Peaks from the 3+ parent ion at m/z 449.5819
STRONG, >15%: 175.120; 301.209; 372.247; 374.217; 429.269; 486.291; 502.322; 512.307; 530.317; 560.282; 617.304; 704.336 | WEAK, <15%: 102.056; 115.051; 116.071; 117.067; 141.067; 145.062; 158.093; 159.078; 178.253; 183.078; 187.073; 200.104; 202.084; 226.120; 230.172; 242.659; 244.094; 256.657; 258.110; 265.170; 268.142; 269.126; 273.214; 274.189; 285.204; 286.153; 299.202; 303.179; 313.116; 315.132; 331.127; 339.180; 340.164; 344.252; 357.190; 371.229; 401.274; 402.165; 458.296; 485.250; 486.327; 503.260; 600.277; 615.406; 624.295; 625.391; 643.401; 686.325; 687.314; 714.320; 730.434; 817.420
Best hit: [TMT6plex]-AAGTLSGGEAQR (prob. 0.99)
PTMs: a TMT 6/10/11-plex tag on the N-terminus | Elemental formula: C52[13C]4H96N17[15N]O20 | Theoretical neutral mass: 1345.7153 Da | Bonds covered: 11 of 11 | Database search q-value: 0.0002 | From protein: UvrABC system protein A (uvrA, B8FYX7)
Explained peaks: 175.12 [y1]; 303.18 [y2]; 374.22 [y3]; 503.26 [y4]; 560.28 [y5]; 617.30 [y6]; 704.34 [y7]; 817.42 [y8]; 301.21 [b1]; 372.25 [b2]; 429.27 [b3]; 530.32 [b4]; 643.40 [b5]; 730.43 [b6]; 158.09 [y1-NH3]; 286.15 [y2-NH3]; 357.19 [y3-NH3]; 485.25 [y4-H2O]; 600.28 [y6-NH3]; 686.33 [y7-H2O]; 687.31 [y7-NH3]; 512.31 [b4-H2O]; 625.39 [b5-H2O]; 273.21 [a1]; 344.25 [a2]; 401.27 [a3]; 502.32 [a4]; 615.41 [a5]; 115.05 [GG internal]; 117.07 [SG-CO internal]; 141.07 [GT-H2O internal]; 145.06 [SG internal]; 159.08 [GT internal]; 187.07 [GE internal]; 200.10 [AQ internal]; 202.08 [SGG internal]; 244.09 [GGE internal]; 258.11 [GEA internal]; 315.13 [GGEA internal]; 331.13 [SGGE internal]; 102.06 [imm E]; 230.17 [whole tag]

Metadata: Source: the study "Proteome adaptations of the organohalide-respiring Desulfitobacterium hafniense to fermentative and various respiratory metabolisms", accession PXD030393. Sample from Desulfitobacterium hafniense DCB-2. Sample conditions: strain: DCB-2; material: cells; extract: OFF-Gel peptide fraction; fraction: 07. Enzyme: trypsin. Spectra from Orbitrap Fusion Lumos, fragmentation method HCD.